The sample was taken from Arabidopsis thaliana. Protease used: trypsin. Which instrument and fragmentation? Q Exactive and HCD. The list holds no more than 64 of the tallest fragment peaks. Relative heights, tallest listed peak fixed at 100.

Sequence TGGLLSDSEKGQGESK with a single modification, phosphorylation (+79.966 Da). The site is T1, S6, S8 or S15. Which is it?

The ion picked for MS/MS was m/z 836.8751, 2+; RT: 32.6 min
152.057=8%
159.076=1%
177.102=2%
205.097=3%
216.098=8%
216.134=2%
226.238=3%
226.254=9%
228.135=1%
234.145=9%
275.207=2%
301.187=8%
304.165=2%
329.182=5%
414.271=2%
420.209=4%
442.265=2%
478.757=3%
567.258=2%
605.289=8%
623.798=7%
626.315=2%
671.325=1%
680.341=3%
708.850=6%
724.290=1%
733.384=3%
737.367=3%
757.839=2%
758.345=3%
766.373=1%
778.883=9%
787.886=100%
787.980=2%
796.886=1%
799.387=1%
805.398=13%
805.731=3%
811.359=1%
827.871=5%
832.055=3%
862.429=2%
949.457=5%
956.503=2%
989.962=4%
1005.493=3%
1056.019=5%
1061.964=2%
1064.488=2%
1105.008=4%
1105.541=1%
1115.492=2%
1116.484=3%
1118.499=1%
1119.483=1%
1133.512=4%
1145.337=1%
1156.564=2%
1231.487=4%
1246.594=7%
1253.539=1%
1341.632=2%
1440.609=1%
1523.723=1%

A fit to b7+ at 724.290, y9+ at 949.457 and y10+ at 1064.488 is obtained with S6 and not with S8. Modification at S6 explains b3+ at 216.098, b4+ at 329.182 and y11+ at 1231.487; modification at T1 does not. Placement on S6 fits y2+ at 234.145, y6+ at 605.289 and y9+ at 949.457; placement on S15 does not. Answer: S6 (TGGLLS(+79.97)DSEKGQGESK).

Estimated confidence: 99%
Ions assigned: 787.89: precursor-H3PO4++, 234.15: y2+, 605.29: y6+, 216.10: b3+, 301.19: a4+, 623.80: y12-H3PO4++, 1246.59: y12-H3PO4+, 708.85: y14-H3PO4++, 949.46: y9+, 827.87: precursor-H2O++, 329.18: b4+, 420.21: y4+, 1133.51: y11-H3PO4+, 1231.49: y11+, 680.34: y13-H3PO4++, 733.38: y7+, 758.35: y14++ 13C, 737.37: y15-H3PO4++, 442.27: b5+, 1064.49: y10+, 1341.63: b14-H3PO4+, 216.13: y2-H2O+, 626.32: b7-H3PO4+, 414.27: a5+, 757.84: y14++, 567.26: y11-H3PO4++, 862.43: y8+, 1253.54: b12+, 724.29: b7+, 159.08: b2+, 228.14: internal GGL